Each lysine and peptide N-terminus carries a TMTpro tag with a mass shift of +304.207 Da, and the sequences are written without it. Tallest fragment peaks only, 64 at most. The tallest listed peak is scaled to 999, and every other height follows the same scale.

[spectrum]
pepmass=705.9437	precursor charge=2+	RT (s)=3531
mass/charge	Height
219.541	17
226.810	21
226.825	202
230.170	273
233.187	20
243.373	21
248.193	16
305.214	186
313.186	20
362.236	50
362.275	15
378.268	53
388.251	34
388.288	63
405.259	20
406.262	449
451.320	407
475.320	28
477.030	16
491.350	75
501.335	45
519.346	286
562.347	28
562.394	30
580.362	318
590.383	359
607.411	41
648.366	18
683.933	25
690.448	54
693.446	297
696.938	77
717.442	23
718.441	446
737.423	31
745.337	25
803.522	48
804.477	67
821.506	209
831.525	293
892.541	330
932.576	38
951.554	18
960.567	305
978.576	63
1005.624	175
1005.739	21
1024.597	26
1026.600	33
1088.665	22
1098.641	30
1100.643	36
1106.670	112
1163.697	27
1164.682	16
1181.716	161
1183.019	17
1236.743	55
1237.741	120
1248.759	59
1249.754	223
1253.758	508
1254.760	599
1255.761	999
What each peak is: b1 at 406.26 | b4 at 718.44 | y1 at 451.32 | b3 at 590.38 | y5 at 892.54 | y2 at 580.36 | b6 at 960.57 | y3 at 693.45 | b5 at 831.53 | b2 at 519.35 | y4 at 821.51 | intact tag at 305.21 | y6 at 1005.62 | precursor-H2O^2 at 696.94 | a2 at 491.35 | y4-NH3 at 804.48 | a4 at 690.45 | a1 at 378.27 | b2-H2O at 501.34 | a6 at 932.58 | y2-H2O at 562.35 | int(IAQ) at 313.19
Putative peptide: TIAQLEK, 0.99
Mods: only the fixed ones
Molecular formula: C51[13C]14H113N11[15N]4O18
Theoretical neutral mass: 1409.8739 Da
Error: -0.8 ppm
Intensity explained: 52%
Cleavages seen: 6 of 6
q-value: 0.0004
Neutral mass: 1409.873 Da

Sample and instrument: Proteolysis: trypsin. The instrument used was Orbitrap Fusion Lumos.